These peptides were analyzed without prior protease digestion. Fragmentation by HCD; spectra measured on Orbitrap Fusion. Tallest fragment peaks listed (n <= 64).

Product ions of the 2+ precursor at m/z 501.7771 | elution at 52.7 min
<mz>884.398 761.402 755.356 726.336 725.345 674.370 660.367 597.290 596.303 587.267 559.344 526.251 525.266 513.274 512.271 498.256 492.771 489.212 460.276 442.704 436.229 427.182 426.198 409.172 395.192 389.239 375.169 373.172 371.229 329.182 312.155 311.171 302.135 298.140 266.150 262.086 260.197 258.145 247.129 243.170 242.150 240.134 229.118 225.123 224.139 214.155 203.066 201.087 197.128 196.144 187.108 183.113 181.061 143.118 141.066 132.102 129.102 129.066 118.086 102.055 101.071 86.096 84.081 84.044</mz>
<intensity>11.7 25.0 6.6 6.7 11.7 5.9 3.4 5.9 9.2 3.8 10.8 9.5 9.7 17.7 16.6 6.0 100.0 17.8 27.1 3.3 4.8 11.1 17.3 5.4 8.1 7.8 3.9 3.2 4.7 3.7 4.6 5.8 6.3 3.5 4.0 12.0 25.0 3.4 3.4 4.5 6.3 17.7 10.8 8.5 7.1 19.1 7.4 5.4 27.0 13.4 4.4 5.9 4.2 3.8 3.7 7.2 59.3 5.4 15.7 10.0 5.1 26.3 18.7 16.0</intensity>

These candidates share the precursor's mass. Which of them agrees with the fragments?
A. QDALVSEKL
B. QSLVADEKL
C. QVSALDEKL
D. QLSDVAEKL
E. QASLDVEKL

The answer is D.

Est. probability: 99%
Assignments: y1 +L 132.102 | y2 +K 260.197 | y3 +E 389.239 | y4 +A 460.276 | y5 +V 559.344 | y6 +D 674.370 | y7 +S 761.402 | b2 +QL 242.150 | b3 +S 329.182 | b8^2 436.229 | y2-NH3 243.170 | y3-H2O 371.229 | b2-H2O 224.139 | b2-NH3 225.123 | b3-H2O 311.171 | b3-NH3 312.155 | b4-H2O 426.198 | b4-NH3 427.182 | b5-H2O 525.266 | b5-NH3 526.251 | b6-H2O 596.303 | b6-NH3 597.290 | b7-H2O 725.345 | b7-NH3 726.336 | a1 101.071 | a2 214.155 | prec-H2O^2 492.771 | int(AE) 201.087 | int(SD) 203.066 | int(EK-H2O) 240.134 | int(EK) 258.145 | int(SDV) 302.135 | int(SDVA) 373.172 | imm E-H2O 84.044 | imm K-NH3 84.081 | imm L/I 86.096 | imm E 102.055